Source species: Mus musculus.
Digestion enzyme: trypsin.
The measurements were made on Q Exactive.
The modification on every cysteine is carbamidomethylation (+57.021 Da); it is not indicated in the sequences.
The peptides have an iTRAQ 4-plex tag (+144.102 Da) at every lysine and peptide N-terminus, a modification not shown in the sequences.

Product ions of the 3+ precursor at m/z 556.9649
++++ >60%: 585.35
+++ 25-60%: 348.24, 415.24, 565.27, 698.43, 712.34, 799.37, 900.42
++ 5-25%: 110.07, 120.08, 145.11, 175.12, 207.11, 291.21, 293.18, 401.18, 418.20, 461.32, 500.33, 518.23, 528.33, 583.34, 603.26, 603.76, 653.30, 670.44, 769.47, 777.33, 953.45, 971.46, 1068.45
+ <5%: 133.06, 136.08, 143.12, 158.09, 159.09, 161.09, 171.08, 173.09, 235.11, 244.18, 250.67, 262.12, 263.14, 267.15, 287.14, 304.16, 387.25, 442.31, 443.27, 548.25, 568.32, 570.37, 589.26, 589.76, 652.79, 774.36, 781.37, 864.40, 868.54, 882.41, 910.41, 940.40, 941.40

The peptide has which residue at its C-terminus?
Arginine [R].

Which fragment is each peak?
y1 at 175.12; y2 at 304.16; y3 at 418.20; y4 at 565.27; y5 at 712.34; y6 at 799.37; y7 at 900.42; y8 at 971.46; b1 at 244.18; b3 at 415.24; b4 at 528.33; b5 at 585.35; b6 at 698.43; b7 at 769.47; y1-NH3 at 158.09; y2-NH3 at 287.14; y3-NH3 at 401.18; y4-NH3 at 548.25; y6-H2O at 781.37; y7-H2O at 882.41; y8-H2O at 953.45; b5-NH3 at 568.32; a3 at 387.25; a4 at 500.33; a6 at 670.44; internal-AT at 173.09; internal-SF-CO at 207.11; internal-SF at 235.11; internal-FN at 262.12; F immonium at 120.08; cleaved tag at 145.11

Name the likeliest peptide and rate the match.
VGNLGLATSFFNER
ID confidence: very strong, 99%
Other candidates: none close

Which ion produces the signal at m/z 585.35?
The annotation at m/z 585.35 is b5, which stands for the first 5 residues (VGNLG), charge 1+.

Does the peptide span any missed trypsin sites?
The peptide contains none.

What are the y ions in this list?
y1, y2, y3, y4, y5, y6, y7 and y8.